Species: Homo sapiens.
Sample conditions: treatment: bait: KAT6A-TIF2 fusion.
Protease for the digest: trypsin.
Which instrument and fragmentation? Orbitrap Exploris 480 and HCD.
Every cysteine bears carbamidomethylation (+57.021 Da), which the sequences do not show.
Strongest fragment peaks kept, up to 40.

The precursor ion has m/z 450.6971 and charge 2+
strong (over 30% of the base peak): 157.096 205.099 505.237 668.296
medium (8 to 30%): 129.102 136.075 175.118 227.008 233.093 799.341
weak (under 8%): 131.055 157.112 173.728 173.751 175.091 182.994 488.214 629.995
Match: TMYSQDR, very strong
Mods: none | Formula: C36H57N11O14S | Theoretical neutral mass: 899.3807 Da | Mass error: -1.2 ppm | Intensity explained: 61% | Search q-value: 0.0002 | Taxon: Homo sapiens | Precursor neutral mass: 899.380 Da | Residues whose order the peaks leave open: S4-D6
Peak labels: 175.12 -> y1, 505.24 -> y4, 668.30 -> y5, 799.34 -> y6, 233.09 -> b2, 488.21 -> y4-NH3, 205.10 -> a2, 136.08 -> imm Y